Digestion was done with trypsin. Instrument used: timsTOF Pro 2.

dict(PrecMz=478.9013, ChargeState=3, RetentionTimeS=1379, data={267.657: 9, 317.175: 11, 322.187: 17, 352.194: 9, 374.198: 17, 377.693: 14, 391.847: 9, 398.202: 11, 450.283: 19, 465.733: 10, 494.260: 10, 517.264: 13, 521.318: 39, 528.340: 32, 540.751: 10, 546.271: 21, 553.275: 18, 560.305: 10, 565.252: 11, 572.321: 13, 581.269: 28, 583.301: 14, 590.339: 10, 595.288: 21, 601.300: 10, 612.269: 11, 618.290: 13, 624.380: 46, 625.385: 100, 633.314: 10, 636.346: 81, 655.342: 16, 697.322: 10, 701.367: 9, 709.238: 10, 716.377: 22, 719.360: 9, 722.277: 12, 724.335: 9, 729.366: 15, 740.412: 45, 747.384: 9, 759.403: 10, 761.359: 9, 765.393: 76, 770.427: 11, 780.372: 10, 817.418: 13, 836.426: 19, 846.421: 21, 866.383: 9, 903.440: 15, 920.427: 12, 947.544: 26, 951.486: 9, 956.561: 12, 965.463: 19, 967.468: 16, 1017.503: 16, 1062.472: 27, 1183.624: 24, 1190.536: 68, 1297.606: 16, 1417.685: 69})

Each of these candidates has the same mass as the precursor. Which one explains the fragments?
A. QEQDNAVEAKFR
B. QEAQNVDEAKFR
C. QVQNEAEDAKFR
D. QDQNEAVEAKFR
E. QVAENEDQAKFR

Answer: C

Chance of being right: 0.99
Peak annotations: {"322.19": "y2", "374.20": "y6-H2O++", "450.28": "y3", "521.32": "y4", "581.27": "b5-H2O", "595.29": "y10-H2O++", "636.35": "y5", "747.38": "y6-H2O", "765.39": "y6", "836.43": "y7", "965.46": "y8", "1062.47": "y9-NH3", "1190.54": "y10-NH3"}